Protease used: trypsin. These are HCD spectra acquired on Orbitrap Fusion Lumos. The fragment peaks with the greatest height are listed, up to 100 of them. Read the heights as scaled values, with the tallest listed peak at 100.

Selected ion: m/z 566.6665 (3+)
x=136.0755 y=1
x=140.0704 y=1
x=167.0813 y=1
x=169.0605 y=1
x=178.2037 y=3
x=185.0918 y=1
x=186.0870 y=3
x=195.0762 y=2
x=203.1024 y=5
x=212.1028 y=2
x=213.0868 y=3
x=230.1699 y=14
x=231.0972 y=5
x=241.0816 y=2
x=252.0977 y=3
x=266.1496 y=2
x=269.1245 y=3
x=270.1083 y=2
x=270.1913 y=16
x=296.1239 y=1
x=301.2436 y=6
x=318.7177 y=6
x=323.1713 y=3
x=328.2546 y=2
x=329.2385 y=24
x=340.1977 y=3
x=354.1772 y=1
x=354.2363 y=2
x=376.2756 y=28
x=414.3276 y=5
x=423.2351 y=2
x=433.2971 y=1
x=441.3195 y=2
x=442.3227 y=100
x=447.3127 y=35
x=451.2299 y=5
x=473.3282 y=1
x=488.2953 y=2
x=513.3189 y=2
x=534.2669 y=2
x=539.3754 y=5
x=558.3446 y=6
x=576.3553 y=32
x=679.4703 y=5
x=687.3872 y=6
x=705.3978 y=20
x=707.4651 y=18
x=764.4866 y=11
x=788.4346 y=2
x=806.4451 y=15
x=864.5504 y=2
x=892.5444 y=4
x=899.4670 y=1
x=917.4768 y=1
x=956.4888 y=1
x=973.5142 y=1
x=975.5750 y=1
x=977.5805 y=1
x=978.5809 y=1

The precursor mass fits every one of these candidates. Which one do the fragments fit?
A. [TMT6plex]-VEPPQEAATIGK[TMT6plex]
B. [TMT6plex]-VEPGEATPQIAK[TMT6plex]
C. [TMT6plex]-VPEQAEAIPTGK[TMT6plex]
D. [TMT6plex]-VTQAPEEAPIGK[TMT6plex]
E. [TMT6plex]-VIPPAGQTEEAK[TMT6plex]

Answer: E ([TMT6plex]-VIPPAGQTEEAK[TMT6plex]). b and y ions matched: 3 for A, 3 for B, 3 for C, 4 for D and 11 for E.

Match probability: 99%
Peak assignments:
int. GQ 186.0870
int. TE-CO 203.1024
int. TE-H2O 213.0868
whole tag 230.1699
int. TE 231.0972
int. PPA 266.1496
a1 301.2436
int. PPAG 323.1713
b1 329.2385
int. PAGQ 354.1772
y1 376.2756
a2 414.3276
b2 442.3227
y2 447.3127
int. PPAGQ 451.2299
b3 539.3754
y3-H2O 558.3446
y3 576.3553
a5 679.4703
y4-H2O 687.3872
y4 705.3978
b5 707.4651
b6 764.4866
y5-H2O 788.4346
y5 806.4451
a7 864.5504
b7 892.5444
y6-NH3 917.4768
y7-H2O 973.5142
b8-H2O 975.5750